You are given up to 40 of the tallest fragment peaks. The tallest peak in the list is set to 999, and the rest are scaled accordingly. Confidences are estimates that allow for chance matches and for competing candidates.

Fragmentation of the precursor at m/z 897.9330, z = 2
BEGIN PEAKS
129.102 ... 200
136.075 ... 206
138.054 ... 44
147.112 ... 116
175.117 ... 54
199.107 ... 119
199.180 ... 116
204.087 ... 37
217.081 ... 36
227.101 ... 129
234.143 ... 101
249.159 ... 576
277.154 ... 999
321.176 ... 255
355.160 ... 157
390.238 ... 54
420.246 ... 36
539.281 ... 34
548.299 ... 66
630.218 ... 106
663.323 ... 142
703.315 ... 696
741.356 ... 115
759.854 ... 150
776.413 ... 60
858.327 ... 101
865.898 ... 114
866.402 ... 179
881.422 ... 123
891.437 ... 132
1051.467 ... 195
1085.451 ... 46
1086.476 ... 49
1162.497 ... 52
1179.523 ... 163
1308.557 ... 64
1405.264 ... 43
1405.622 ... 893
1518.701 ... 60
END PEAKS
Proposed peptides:
  YLIPEQC(+57.02)DIDQVSSK (99%)
Mods: carbamidomethylation on C7
Elemental formula: C77H123N19O28S
Error: +0.5 ppm
Bonds covered: 13 of 14
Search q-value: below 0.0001
Protein match: SHSP domain-containing protein (100120971, A0A7M7GD14)
Protein positions: 130-144
Protein's organism: Nasonia vitripennis
Observed mass: 1793.851 Da
Order not shown by the fragments: Y1-L2
Assignments:
BEGIN PEAKS
129.102 ... 200 <y1-H2O>
136.075 ... 206 <immonium Y>
138.054 ... 44 <?>
147.112 ... 116 <y1>
175.117 ... 54 <?>
199.107 ... 119 <int. PE-CO>
199.180 ... 116 <?>
204.087 ... 37 <?>
217.081 ... 36 <?>
227.101 ... 129 <int. PE>
234.143 ... 101 <y2>
249.159 ... 576 <a2>
277.154 ... 999 <b2>
321.176 ... 255 <y3>
355.160 ... 157 <int. PEQ>
390.238 ... 54 <b3>
420.246 ... 36 <y4>
539.281 ... 34 <?>
548.299 ... 66 <y5>
630.218 ... 106 <int. PEQC(+57.02)D>
663.323 ... 142 <y6>
703.315 ... 696 <y12++>
741.356 ... 115 <?>
759.854 ... 150 <y13++>
776.413 ... 60 <y7>
858.327 ... 101 <?>
865.898 ... 114 <?>
866.402 ... 179 <?>
881.422 ... 123 <?>
891.437 ... 132 <y8>
1051.467 ... 195 <y9>
1085.451 ... 46 <?>
1086.476 ... 49 <?>
1162.497 ... 52 <y10-NH3>
1179.523 ... 163 <y10>
1308.557 ... 64 <y11>
1405.264 ... 43 <?>
1405.622 ... 893 <y12>
1518.701 ... 60 <y13>
END PEAKS

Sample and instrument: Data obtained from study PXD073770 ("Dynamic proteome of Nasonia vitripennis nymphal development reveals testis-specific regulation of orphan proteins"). Biological source: Nasonia vitripennis. enzyme=trypsin. Note that the instrument was Q Exactive HF.